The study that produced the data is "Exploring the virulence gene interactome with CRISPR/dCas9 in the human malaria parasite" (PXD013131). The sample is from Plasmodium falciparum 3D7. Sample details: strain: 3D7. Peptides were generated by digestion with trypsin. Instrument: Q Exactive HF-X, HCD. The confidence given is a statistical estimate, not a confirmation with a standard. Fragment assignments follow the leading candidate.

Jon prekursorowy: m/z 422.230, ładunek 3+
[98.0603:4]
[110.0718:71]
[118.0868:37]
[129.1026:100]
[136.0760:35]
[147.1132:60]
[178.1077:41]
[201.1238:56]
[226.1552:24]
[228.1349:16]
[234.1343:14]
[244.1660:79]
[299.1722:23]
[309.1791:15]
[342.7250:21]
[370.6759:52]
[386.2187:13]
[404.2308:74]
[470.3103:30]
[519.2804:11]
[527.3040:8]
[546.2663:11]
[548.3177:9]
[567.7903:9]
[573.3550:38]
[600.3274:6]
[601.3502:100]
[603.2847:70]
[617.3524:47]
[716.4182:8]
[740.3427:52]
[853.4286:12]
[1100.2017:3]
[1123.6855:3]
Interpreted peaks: 110.0718 is immonium H, 228.1349 is b2, 299.1722 is b3, 370.6759 is y7^2, 519.2804 is y10^2, 546.2663 is y5, 567.7903 is y11-17^2, 603.2847 is y6, 740.3427 is y7, 853.4286 is y8
Candidates, best first:
* LNALIHGGGQER (firm)
Modifications: none | Chemical formula: C53H89N19O17 | Explained intensity: 28% | Bonds covered: 6 of 11 | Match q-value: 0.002 | Protein: Cysteine desulfurase IscS (IscS, Q8IBI5) | Location: 371-382 | Measured neutral mass: 1263.668 Da